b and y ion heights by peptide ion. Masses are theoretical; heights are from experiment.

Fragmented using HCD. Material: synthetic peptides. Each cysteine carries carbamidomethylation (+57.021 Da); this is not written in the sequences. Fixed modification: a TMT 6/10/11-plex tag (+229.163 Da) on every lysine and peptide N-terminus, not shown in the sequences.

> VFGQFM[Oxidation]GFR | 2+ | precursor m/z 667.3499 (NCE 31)
175.1190,51 (y1+)
329.2386,100 (b1+)
379.2088,11 (y3+)
476.3070,25 (b2+)
533.3285,16 (b3+)
661.3871,64 (b4+)
808.4555,36 (b5+)
858.3927,11 (y7+)
955.4909,18 (b6+)
1005.4611,50 (y8+)
1012.5123,13 (b7+)
1159.5808,15 (b8+)

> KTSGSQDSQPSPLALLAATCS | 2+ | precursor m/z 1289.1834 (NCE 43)
266.0805,38 (y2+)
587.4281,87 (b1+)
688.4758,17 (b2+)
737.8987,25 (b10++)
775.5078,17 (b3+)
781.4147,71 (b11++)
832.5293,15 (b4+)
886.4832,25 (b13++)
919.5613,27 (b5+)
922.0017,8 (b14++)
1047.6199,17 (b6+)
1162.6469,100 (b7+)
1249.6788,35 (b8+)
1377.7374,73 (b9+)
1561.8223,8 (b11+)

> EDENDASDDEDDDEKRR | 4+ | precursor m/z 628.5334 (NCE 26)
175.1190,4 (y1+)
230.1642,1 (y3+++)
273.1784,24 (y4+++)
311.5207,21 (y5+++)
344.7426,2 (y3++)
349.8630,19 (y6+++)
359.2128,2 (b1+)
388.2053,6 (y7+++)
409.2639,8 (y4++)
431.2195,26 (y8+++)
466.7774,4 (y5++)
469.5618,20 (y9+++)
474.2397,11 (b2+)
507.9041,5 (y10+++)
524.2908,5 (y6++)
536.9148,16 (y11+++)
560.5939,34 (y12+++)
581.8043,5 (y7++)
598.9362,9 (y13+++)
603.2823,20 (b3+)
636.9505,4 (y14+++)
646.3256,8 (y8++)
679.9647,4 (y15+++)
703.8391,19 (y9++)
717.3253,12 (b4+)
761.3525,36 (y10++)
779.6716,6 (b16+++)
804.8686,100 (y11++)
832.3522,49 (b5+)
840.3871,22 (y12++)
897.9006,9 (y13++)
903.3893,10 (b6+)
954.9221,1 (y14++)
990.4213,2 (b7+)
1105.4482,5 (b8+)
1220.4752,8 (b9+)
1349.5178,1 (b10+)
1464.5448,4 (b11+)
1579.5717,2 (b12+)
1694.5986,2 (b13+)